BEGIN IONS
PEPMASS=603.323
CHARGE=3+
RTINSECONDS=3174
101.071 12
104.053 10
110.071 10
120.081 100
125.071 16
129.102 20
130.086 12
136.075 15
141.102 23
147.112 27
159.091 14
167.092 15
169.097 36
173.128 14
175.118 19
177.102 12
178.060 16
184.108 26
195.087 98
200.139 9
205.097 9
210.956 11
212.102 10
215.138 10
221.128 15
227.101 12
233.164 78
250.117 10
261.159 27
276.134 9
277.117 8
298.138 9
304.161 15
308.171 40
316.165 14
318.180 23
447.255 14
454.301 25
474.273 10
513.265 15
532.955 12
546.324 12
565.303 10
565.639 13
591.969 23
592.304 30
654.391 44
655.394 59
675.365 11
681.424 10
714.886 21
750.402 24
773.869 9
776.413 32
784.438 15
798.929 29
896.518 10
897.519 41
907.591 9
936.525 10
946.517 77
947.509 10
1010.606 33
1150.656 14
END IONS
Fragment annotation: imm(F) 120.081, y_15(2+) 798.929, y_1 147.112, a_2 184.108, y_14(2+) 750.402, y_13(2+) 714.886, y_1-H2O 129.102, y_5 513.265, y_11 1150.656, internal PAF 316.165, y_16(3+) M+1 565.639, y_15(3+) 532.955, y_1-NH3 130.086, b_2 212.102, y_16(3+) 565.303, y_9 936.525, imm(M) 104.053
Peptide call: NPPAFMTLVRPAPGPDK (fairly high)
Chemical formula: C82H130N22O22S | Calculated monoisotopic mass: 1806.9451 Da | Bond coverage: 8 of 16 | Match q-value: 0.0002 | Protein: Uncharacterized protein LOC116289639 (LOC116289639, A0A6P8HA47) | Residues the ladder does not order: F5-M6, T7-L8, V9-A12, P13-D16

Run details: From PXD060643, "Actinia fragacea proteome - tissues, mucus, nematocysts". Origin (species): Actinia fragacea. The sample: material: nematocysts; extract: SDT buffer protein extract, trypsin digest. The proteins had been digested by trypsin. MS/MS acquired on Q Exactive HF.